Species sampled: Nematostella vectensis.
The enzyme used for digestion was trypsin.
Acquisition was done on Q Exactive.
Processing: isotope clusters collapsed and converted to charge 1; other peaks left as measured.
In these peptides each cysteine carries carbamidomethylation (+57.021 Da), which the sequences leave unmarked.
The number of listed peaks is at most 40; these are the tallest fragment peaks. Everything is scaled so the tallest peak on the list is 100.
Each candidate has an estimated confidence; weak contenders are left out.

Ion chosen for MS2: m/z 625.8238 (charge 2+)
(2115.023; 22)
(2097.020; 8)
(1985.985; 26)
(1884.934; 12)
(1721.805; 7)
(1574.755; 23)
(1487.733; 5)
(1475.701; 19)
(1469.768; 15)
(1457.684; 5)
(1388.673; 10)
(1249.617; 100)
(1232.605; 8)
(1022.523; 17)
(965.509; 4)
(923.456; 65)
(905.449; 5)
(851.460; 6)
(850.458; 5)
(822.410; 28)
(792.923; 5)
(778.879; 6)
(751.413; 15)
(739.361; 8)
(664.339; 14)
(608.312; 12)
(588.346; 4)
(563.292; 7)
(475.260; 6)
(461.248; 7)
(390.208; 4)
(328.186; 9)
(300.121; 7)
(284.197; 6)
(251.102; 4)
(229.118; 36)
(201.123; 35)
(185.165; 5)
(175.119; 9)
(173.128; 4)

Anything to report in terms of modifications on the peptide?
The answer is no.

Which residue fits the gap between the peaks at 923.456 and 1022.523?
The difference is 99.067, which corresponds to valine (V), residue mass 99.068.

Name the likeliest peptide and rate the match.
- DLVTSATWTTR: 99%

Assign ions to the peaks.
y1+: 175.119
a2+: 201.123
b2+: 229.118
b3+: 328.186
y4+: 563.292
y5+: 664.339
y7+: 822.410
y8-H2O+: 905.449
y8+: 923.456
y9+: 1022.523

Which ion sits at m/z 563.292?
m/z 563.292 is identified as y4+, representing the last 4 residues (WTTR), charge 1+.

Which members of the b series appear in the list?
b2 and b3.

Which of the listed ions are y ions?
y1, y4, y5, y7, y8 and y9.

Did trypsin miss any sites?
None present.